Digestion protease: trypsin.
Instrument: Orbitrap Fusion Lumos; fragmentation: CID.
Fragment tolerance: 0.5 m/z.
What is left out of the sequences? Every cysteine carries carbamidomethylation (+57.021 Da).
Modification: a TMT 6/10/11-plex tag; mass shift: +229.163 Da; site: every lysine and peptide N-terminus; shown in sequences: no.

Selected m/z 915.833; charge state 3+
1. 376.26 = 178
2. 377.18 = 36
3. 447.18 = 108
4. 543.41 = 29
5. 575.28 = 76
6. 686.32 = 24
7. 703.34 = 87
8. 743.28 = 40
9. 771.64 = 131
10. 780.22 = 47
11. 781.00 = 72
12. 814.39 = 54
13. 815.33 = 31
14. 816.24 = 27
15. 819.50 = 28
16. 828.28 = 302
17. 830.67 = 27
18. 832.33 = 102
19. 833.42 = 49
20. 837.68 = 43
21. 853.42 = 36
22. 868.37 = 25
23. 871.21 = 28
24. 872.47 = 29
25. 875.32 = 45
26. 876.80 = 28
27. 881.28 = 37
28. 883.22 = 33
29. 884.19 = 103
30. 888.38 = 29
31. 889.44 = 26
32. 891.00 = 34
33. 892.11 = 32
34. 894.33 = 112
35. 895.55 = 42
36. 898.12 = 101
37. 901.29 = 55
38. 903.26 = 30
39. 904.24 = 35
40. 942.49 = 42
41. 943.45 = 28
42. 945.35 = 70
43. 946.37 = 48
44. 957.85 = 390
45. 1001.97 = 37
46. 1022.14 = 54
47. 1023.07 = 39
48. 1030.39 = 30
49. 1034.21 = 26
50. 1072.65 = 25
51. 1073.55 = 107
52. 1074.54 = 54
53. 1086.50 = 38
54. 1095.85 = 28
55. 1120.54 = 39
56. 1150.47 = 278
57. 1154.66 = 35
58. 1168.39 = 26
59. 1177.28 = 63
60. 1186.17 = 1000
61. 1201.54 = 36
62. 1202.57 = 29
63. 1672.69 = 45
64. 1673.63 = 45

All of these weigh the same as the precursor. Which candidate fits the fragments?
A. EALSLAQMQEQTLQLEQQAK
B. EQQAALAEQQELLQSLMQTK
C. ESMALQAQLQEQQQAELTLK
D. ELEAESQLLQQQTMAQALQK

A, i.e. EALSLAQMQEQTLQLEQQAK.

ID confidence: very high
Peak identities:
376.26  y1
377.18  y1 isotope
447.18  y2
575.28  y3
686.32  y4-NH3
703.34  y4
743.28  b5
771.64  b12-H2O(2+)
832.33  y5
833.42  y5 isotope
894.33  y13-NH3(2+)
942.49  b7
943.45  b7 isotope
945.35  y6
946.37  y6 isotope
957.85  b15(2+)
1001.97  y15(2+)
1022.14  b16(2+)
1073.55  y7 or b8
1150.47  b18(2+)
1201.54  b9
1202.57  b9 isotope